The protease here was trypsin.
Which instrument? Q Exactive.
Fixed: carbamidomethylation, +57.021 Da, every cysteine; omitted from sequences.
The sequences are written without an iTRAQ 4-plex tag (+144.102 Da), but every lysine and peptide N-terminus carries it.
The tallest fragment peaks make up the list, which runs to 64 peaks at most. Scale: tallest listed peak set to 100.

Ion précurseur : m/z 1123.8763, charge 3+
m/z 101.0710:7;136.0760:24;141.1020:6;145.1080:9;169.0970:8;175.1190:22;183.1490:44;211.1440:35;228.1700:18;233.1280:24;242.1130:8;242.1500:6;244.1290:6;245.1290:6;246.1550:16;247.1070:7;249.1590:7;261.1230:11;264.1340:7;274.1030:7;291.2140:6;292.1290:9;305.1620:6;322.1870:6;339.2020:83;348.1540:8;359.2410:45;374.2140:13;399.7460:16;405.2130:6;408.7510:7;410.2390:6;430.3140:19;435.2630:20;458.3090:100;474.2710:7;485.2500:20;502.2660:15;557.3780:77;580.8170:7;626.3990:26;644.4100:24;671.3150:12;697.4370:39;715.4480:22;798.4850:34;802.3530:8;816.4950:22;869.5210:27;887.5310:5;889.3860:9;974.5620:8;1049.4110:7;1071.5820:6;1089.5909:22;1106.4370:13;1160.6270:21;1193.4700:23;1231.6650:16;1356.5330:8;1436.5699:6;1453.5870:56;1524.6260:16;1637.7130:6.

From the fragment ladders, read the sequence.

Precursor m/z 1123.8763, charge 3+, neutral mass 3368.607 Da.

From the C-terminus, the y series, with water plus one proton (19.018) as its origin:
y1 175.1190: +156.1012 = R
y2 322.1870: +147.0680 = F
y3 485.2500: +163.0630 = Y
y 671.3150: +186.0650 = a gap consistent with W, or A + D, or E + G
y 802.3530: +131.0380 = M
y 889.3860: +87.0330 = S
y 1049.4110: +160.0250 = C(+57.02)
y 1106.4370: +57.0260 = G
y 1193.4700: +87.0330 = S
y 1356.5330: +163.0630 = Y
y 1453.5870: +97.0540 = P
y 1524.6260: +71.0390 = A
y 1637.7130: +113.0870 = L/I
Taking the last y ion from MH+ leaves 1731.90 = a stretch that the mass alone does not identify

b series, N-terminal residue first, counted from a proton (1.007):
b1 246.1550: +245.1477 = T with the terminal +144.10
b2 359.2410: +113.0860 = L/I
b3 458.3090: +99.0680 = V
b4 557.3780: +99.0690 = V
b5 644.4100: +87.0320 = S
b6 715.4480: +71.0380 = A
b7 816.4950: +101.0470 = T
b8 887.5310: +71.0360 = A
b9 974.5620: +87.0310 = S
b10 1089.5909: +115.0289 = D
b11 1160.6270: +71.0361 = A
b12 1231.6650: +71.0380 = A

The complement of y 1637.7130 lies 501.24 from b 1231.6650: a stretch that the mass alone does not identify

Together the steps give TLVVSATASDAA[501.24]LAPYSGCSM[186.0650]YFR, with each open stretch written as its mass. I and L are not distinguished.

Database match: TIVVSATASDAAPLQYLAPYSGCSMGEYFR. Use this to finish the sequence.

PLQY weighs 501.259, for the gap of 501.24.
GE weighs 186.064, for the gap of 186.0650.
The peptide's calculated mass is 3368.618 Da.

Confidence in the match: 0.99
Ion assignments: 101.0710 is immonium Q; 136.0760 is immonium Y; 141.1020 is internal AP-28; 145.1080 is tag ion; 169.0970 is internal AP; 175.1190 is y1; 183.1490 is internal PL-28; 211.1440 is internal PL; 233.1280 is internal PY-28; 242.1500 is internal LQ; 244.1290 is internal ATA; 246.1550 is b1; 261.1230 is internal PY; 264.1340 is internal QY-28; 274.1030 is internal ASD; 292.1290 is internal QY; 305.1620 is y2-17; 322.1870 is y2; 339.2020 is internal PLQ; 348.1540 is internal PYS; 359.2410 is b2; 405.2130 is internal LQY; 410.2390 is internal APLQ; 430.3140 is a3; 458.3090 is b3; 485.2500 is y3; 502.2660 is internal PLQY; 557.3780 is b4; 626.3990 is b5-18; 644.4100 is b5; 671.3150 is y5; 697.4370 is b6-18; 715.4480 is b6; 798.4850 is b7-18; 802.3530 is y6; 816.4950 is b7; 869.5210 is b8-18; 887.5310 is b8; 889.3860 is y7; 974.5620 is b9; 1049.4110 is y8; 1071.5820 is b10-18; 1089.5909 is b10; 1106.4370 is y9; 1160.6270 is b11; 1193.4700 is y10; 1231.6650 is b12; 1356.5330 is y11; 1436.5699 is y12-17; 1453.5870 is y12; 1524.6260 is y13; 1637.7130 is y14